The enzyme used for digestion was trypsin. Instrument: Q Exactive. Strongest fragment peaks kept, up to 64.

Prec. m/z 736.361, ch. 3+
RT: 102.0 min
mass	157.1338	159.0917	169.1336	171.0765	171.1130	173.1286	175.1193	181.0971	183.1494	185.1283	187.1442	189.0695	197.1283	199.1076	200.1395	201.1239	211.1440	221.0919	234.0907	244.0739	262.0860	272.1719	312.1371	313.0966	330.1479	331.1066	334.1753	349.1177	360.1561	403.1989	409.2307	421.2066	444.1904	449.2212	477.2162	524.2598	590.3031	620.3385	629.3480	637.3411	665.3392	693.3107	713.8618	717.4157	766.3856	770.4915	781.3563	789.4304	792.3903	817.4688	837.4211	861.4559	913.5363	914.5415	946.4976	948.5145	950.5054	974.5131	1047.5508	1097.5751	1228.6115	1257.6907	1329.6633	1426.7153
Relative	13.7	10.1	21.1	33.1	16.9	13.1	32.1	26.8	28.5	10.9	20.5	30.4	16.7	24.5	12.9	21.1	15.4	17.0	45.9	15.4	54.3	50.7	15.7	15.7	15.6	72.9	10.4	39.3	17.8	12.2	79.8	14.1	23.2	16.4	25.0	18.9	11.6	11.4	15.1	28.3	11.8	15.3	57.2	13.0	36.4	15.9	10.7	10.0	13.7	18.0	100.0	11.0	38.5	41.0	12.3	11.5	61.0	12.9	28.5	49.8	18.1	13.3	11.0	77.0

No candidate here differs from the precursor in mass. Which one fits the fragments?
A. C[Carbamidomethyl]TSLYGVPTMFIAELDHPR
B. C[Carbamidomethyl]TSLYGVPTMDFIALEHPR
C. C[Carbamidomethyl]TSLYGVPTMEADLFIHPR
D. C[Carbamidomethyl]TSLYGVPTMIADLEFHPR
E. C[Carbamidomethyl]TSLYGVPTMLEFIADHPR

A, that is, C[Carbamidomethyl]TSLYGVPTMFIAELDHPR. Matched b and y ion counts: 17 for A, 12 for B, 12 for C, 12 for D and 13 for E.

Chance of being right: 99%
Fragment ions: 837.4211 -> y7 | 409.2307 -> y3 | 1426.7153 -> y12 | 331.1066 -> b3-H2O | 950.5054 -> y8 | 713.8618 -> y12^2+ | 262.0860 -> b2 | 272.1719 -> y2 | 1097.5751 -> y9 | 234.0907 -> a2 | 349.1177 -> b3 | 766.3856 -> y6 | 175.1193 -> y1 | 637.3411 -> y5 | 181.0971 -> internal PT-H2O | 477.2162 -> internal PTMF | 199.1076 -> internal PT | 444.1904 -> b4-H2O | 169.1336 -> internal VP-CO | 201.1239 -> internal SL | 524.2598 -> y4 | 1228.6115 -> y10 | 221.0919 -> internal YG | 171.1130 -> internal PT-CO | 197.1283 -> internal VP | 312.1371 -> internal PTM-H2O | 330.1479 -> internal PTM | 244.0739 -> b2-H2O | 421.2066 -> internal SLYG | 157.1338 -> internal IA-CO | 173.1286 -> internal SL-CO | 665.3392 -> y11^2+ | 590.3031 -> internal PTMFI | 1329.6633 -> y11 | 185.1283 -> internal IA | 781.3563 -> b7 | 334.1753 -> internal LYG